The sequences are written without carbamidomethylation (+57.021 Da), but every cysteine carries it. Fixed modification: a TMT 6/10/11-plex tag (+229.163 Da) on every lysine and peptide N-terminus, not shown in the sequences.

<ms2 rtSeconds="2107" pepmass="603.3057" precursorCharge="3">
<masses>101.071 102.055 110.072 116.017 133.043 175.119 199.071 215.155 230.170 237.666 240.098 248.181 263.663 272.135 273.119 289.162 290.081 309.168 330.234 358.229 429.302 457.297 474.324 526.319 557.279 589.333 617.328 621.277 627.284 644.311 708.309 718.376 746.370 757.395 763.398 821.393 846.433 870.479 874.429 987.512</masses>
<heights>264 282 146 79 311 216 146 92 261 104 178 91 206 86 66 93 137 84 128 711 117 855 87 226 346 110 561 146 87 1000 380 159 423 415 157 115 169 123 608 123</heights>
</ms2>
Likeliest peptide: QVCEQLISGQM[Oxidation]NR
Match probability: 99%
Runners-up: none in contention
Modifications: oxidation on M11 | Formula: C70[13C]4H127N22[15N]O25S2 | Monoisotopic mass: 1806.8919 Da | Precursor mass error: +1.8 ppm | Share of listed intensity explained: 83% | Backbone bonds with an ion: 10 of 12 | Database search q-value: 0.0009 | From protein: Collagen alpha-1(XII) chain (COL12A1, Q99715) | Location: 2910-2922 | Organism: Homo sapiens | Residues the ladder does not order: G9-M11
Fragment matches:
m/z 175.119: y1
m/z 289.162: y2
m/z 621.277: y5
m/z 708.309: y6
m/z 821.393: y7
m/z 358.229: b1
m/z 457.297: b2
m/z 617.328: b3
m/z 746.370: b4
m/z 874.429: b5
m/z 987.512: b6
m/z 272.135: y2-NH3
m/z 557.279: y5-CH4SO
m/z 644.311: y6-CH4SO
m/z 757.395: y7-CH4SO
m/z 870.479: y8-CH4SO
m/z 330.234: a1
m/z 429.302: a2
m/z 589.333: a3
m/z 718.376: a4
m/z 846.433: a5
m/z 273.119: int. SGQ
m/z 290.081: int. CE
m/z 101.071: imm(Q)
m/z 102.055: imm(E)
m/z 133.043: imm(C(cam))
m/z 230.170: intact tag

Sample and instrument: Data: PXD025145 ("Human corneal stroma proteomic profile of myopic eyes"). This sample is of Homo sapiens origin. Conditions of this sample: run type: fraction series; material: corneal stroma tissue (surgical lenticule); clinical group: myopia; tmt channels: low myopia (3 pools) and high myopia (3 pools); fraction: fraction 5. Proteins were cut into peptides with trypsin. MS instrument: Q Exactive | fragmentation: HCD.